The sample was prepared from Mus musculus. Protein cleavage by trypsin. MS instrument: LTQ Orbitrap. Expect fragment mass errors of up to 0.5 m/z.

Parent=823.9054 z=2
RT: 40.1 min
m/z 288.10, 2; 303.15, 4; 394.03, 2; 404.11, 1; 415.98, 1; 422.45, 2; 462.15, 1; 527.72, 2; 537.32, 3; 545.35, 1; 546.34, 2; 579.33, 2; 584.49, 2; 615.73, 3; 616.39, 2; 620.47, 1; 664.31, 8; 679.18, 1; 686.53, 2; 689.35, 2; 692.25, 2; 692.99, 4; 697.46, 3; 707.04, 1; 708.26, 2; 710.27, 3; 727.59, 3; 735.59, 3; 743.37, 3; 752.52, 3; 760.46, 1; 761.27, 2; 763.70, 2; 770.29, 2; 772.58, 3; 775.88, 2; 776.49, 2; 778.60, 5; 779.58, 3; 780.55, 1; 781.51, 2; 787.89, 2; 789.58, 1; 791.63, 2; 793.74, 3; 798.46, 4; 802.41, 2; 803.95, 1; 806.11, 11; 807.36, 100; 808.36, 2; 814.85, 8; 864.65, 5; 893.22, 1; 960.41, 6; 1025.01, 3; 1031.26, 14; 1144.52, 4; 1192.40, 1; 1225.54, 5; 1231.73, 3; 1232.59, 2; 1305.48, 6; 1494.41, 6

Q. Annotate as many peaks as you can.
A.
960.41  y_8+
1031.26  y_9+ +A
1144.52  y_10+ +I
1231.73  y_11+ +S
303.15  b_3+ +AC[+57.0215]A
1225.54  b_11+
798.46  b_8-H2O+
1305.48  b_12-NH3+
814.85  precursor-H2O++
1232.59  y_11+ iso1

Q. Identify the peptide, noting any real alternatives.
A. AC[+57.0215]ALSIAESC[+57.0215]R[+6.0201]PGDK[+6.0201], probability 0.99